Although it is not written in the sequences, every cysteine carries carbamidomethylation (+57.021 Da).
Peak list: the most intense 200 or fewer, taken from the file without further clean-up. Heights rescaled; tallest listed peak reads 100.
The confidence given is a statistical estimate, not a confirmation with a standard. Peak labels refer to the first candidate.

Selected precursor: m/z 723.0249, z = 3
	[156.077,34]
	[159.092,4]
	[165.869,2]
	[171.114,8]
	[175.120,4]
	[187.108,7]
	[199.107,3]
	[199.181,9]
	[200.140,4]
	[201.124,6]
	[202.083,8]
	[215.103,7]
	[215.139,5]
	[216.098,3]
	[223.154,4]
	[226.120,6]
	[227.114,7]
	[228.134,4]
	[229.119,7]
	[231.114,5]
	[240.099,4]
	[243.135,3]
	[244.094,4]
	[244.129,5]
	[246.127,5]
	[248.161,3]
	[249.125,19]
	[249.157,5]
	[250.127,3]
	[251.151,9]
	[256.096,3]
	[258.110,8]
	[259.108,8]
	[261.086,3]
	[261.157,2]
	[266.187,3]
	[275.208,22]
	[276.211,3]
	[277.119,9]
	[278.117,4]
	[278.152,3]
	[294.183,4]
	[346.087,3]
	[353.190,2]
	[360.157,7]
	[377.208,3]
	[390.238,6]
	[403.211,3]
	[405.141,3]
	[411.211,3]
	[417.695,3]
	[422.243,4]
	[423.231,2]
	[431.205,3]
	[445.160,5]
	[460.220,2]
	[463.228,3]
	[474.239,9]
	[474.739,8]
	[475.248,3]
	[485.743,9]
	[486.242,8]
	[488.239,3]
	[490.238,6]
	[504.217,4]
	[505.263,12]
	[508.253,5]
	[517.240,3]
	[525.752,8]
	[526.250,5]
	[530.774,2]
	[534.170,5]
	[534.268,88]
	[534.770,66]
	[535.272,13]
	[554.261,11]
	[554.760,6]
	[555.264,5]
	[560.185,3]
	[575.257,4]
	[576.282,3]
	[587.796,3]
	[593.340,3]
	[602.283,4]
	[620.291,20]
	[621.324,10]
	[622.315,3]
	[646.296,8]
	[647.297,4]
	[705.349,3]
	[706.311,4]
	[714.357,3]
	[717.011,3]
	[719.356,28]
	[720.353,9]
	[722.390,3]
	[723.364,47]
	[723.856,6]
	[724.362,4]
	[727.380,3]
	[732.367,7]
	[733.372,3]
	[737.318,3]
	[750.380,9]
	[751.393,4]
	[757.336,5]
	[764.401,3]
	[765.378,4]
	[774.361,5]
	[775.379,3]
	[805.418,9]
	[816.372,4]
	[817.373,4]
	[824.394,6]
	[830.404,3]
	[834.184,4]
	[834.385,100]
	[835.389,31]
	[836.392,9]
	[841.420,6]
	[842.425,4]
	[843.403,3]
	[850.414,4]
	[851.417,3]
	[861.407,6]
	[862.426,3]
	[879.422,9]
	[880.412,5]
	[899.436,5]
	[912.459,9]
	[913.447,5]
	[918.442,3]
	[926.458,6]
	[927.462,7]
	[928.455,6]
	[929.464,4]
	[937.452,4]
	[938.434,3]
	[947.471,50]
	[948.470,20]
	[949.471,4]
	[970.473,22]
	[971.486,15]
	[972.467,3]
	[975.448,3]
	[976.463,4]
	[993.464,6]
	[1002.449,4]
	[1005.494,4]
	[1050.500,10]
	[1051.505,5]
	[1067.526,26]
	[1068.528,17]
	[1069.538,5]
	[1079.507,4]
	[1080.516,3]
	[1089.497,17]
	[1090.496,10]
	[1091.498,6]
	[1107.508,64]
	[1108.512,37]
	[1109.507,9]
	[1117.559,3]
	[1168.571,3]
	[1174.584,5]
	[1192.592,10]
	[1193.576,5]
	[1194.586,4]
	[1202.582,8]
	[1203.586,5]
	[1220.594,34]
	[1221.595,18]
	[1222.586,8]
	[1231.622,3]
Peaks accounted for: 171.114 [int(GL)] | 187.108 [y3-NH3^2+] | 201.124 [int(ID-CO)] | 215.103 [int(DV)] | 215.139 [int(LE-CO)] | 223.154 [int(IH-CO)] | 228.134 [int(GGL)] | 229.119 [int(ID)] | 240.099 [b2-H2O] | 243.135 [int(LE)] | 244.094 [int(EGG)] | 244.129 [y4-H2O^2+] | 251.151 [int(IH)] | 258.110 [b2] | 275.208 [y2] | 276.211 [y2 isotope] | 346.087 [int(DDD)] | 390.238 [y3] | 417.695 [y7^2+] | 431.205 [b7-H2O^2+] | 445.160 [int(DVDD)] | 474.239 [y8^2+] | 474.739 [y8^2+ isotope] | 488.239 [y4-NH3] | 490.238 [b4-H2O] | 505.263 [y4] | 508.253 [b4] | 517.240 [b10-NH3^2+] | 525.752 [b10^2+] | 526.250 [b10^2+ isotope] | 554.261 [b11^2+] | 554.760 [b11^2+ isotope] | 555.264 [b11^2+ 2nd isotope] | 587.796 [y11^2+] | 602.283 [y5-H2O] | 620.291 [y5] | 719.356 [y6] | 720.353 [y6 isotope] | 722.390 [a6] | 732.367 [b6-H2O] | 733.372 [b6-H2O isotope] | 750.380 [b6] | 765.378 [b15-H2O^2+] | 816.372 [y7-H2O] | 817.373 [y7-H2O isotope] | 830.404 [y16^2+] | 834.385 [y7] | 835.389 [y7 isotope] | 836.392 [y7 2nd isotope] | 861.407 [b7-H2O] | 879.422 [b7] | 880.412 [b17-H2O^2+] | 918.442 [b8-H2O] | 947.471 [y8] | 948.470 [y8 isotope] | 949.471 [y8 2nd isotope] | 975.448 [b9-H2O] | 993.464 [b9] | 1089.497 [b11-H2O] | 1090.496 [b11-H2O isotope] | 1091.498 [b11-H2O 2nd isotope] | 1107.508 [b11] | 1108.512 [b11 isotope] | 1109.507 [b11 2nd isotope] | 1192.592 [a12] | 1202.582 [b12-H2O] | 1203.586 [b12-H2O isotope] | 1220.594 [b12] | 1221.595 [b12 isotope] | 1231.622 [y12]
Possible identities:
* EQIHLEEGGGGLIDVDDDKK, confident
PTMs: none | Elemental formula: C91H147N25O36 | Calculated monoisotopic mass: 2166.0441 Da | Matched intensity: 50% | Cleavages seen: 15 of 19 | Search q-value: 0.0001 | Observed mass: 2166.053 Da | Residues the ladder does not order: E1-Q2, I3-H4, L5-E6

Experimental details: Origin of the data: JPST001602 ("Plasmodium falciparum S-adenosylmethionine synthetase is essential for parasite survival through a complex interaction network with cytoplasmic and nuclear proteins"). Peptides were produced with trypsin as the protease. Fragmented by HCD.